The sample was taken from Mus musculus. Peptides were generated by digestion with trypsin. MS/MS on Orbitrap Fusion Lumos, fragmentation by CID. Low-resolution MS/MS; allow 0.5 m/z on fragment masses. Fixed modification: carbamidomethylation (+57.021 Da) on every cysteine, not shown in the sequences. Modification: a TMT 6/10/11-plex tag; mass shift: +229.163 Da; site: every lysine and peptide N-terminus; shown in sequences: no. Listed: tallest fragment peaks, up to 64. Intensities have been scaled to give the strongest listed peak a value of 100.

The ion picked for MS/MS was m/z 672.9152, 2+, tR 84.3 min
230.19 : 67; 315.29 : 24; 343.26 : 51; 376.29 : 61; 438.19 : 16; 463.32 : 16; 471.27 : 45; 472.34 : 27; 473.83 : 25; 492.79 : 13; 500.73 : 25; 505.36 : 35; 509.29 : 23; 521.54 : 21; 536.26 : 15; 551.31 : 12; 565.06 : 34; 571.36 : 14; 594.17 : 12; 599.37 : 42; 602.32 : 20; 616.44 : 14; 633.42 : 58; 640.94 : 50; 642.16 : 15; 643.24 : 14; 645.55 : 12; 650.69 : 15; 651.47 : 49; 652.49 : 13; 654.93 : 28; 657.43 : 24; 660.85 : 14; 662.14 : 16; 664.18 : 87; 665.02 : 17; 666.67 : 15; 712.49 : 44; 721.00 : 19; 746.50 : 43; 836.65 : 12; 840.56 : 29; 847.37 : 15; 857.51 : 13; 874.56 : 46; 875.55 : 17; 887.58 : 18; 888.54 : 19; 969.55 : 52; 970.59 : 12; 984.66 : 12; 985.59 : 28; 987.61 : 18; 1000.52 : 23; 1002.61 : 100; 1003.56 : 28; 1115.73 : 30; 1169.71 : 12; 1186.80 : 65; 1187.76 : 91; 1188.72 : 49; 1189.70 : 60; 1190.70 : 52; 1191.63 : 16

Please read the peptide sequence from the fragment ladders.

The precursor, m/z 672.9152 with charge state 2+, has neutral mass 1343.816 Da.

y series from the C-terminal end, starting value H2O + H+ (19.018):
y1 376.29: +357.27 = K(+229.16)
y2 505.36: +129.07 = E
y3 633.42: +128.06 = Q
y4 746.50: +113.08 = L/I
y5 874.56: +128.06 = Q
y6 1002.61: +128.05 = Q
The last y ion falls 342.21 short of MH+, which corresponds to L/I with the terminal +229.16

The b ladder begins at 1.007 (a proton) and is read from the N-terminus:
b1 343.26: +342.25 = L/I with the terminal +229.16
b2 471.27: +128.01 = Q
b3 599.37: +128.10 = Q
b4 712.49: +113.12 = L/I
b5 840.56: +128.07 = Q
b6 969.55: +128.99 = E
Whole peptide (MH+, less water) minus the last b ion: 357.26 = K(+229.16)

The assignment is IQQLQEK, and calculation gives its mass as 1343.818 Da. These steps cannot tell L from I.

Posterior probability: 0.99
Fragment matches:
* 315.29 = a1
* 343.26 = b1
* 376.29 = y1
* 471.27 = b2
* 505.36 = y2
* 571.36 = a3
* 599.37 = b3
* 633.42 = y3
* 664.18 = p-H2O++
* 712.49 = b4
* 746.50 = y4
* 840.56 = b5
* 857.51 = y5-NH3
* 874.56 = y5
* 875.55 = y5 isotope
* 969.55 = b6
* 970.59 = b6 isotope
* 985.59 = y6-NH3
* 1002.61 = y6
* 1003.56 = y6 isotope